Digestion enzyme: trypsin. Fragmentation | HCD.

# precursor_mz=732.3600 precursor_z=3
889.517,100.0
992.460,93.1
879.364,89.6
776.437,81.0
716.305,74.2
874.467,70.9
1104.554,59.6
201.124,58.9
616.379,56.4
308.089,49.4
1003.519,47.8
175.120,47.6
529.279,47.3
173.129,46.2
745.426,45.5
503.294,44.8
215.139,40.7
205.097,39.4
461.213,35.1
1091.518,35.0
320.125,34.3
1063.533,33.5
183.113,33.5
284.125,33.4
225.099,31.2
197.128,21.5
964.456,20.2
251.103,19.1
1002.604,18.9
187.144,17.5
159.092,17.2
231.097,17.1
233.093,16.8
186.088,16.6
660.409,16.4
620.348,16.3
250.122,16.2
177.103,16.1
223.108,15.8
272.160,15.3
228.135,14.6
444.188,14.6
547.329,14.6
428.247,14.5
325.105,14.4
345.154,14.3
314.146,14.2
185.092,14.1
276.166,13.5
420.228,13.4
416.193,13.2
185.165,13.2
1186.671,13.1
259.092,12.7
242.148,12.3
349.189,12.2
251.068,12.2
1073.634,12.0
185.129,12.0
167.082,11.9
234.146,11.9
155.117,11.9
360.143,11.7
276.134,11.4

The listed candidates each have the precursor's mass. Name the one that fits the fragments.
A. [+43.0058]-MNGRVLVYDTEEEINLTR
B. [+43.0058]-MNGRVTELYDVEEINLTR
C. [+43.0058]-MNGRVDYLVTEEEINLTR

Answer: C

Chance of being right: 0.90
Annotated peaks:
ion	m/z
y1	175.120
y2	276.166
internal-TEE	360.143
y4	503.294
y5	616.379
b6	716.305
y6	745.426
y7	874.467
b7	879.364
b8	992.460
y8	1003.519
a9	1063.533
b9	1091.518
y9	1104.554